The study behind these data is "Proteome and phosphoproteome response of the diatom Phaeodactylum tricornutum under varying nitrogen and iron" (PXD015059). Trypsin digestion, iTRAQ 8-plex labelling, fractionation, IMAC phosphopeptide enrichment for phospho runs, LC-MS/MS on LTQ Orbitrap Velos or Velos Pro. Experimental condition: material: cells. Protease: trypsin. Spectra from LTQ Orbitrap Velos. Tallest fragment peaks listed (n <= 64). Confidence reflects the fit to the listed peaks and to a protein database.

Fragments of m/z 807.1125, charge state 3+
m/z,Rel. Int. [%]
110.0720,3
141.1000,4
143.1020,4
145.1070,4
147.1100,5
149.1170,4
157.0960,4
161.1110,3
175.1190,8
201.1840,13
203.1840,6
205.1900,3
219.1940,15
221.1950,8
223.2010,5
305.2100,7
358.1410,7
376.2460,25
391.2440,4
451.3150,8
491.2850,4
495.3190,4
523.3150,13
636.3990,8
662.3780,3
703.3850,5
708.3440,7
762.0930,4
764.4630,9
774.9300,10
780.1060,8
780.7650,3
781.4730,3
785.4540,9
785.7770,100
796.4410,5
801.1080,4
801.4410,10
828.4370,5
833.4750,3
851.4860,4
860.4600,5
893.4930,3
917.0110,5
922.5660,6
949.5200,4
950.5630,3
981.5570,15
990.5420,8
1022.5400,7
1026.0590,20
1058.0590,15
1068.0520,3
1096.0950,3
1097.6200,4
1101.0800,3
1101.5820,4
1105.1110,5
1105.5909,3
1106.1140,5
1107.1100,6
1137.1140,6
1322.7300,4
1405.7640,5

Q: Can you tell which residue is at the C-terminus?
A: Lysine, written K.

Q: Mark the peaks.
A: y1+ 451.32, y4+ 781.47, y4++ 391.24, y6+ 981.56, y6++ 491.29, y9+ 1322.73, y12++ 828.44, y15++ 1022.54, b1+ 376.25, b2+ 523.32, b3+ 636.40, b4+ 764.46, b5+ 851.49, b6+ 950.56, y5-NH3+ 893.49, y10-CH4SO+ 1405.76, y12-CH4SO++ 796.44, y15-CH4SO++ 990.54, b5-H2O+ 833.48, a2+ 495.32, a6+ 922.57, prec-CH4SO+++ 785.78, prec-H2O+++ 801.11, prec-NH3+++ 801.44, cleaved tag 305.21

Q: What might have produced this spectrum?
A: {"[+304.2054]-AFLQSVM[+15.9949]NNIAESSRK[+304.2054]": "secure, 99%"}

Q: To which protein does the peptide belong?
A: Uncharacterized protein (PTTT1_LOCUS23525, A0A8J9X434), residues 192 to 207.

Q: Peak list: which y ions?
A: y1, y4, y6, y9, y12 and y15.

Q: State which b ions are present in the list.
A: b1, b2, b3, b4, b5 and b6.

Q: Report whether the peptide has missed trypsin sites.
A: Uncut after R15; total 1.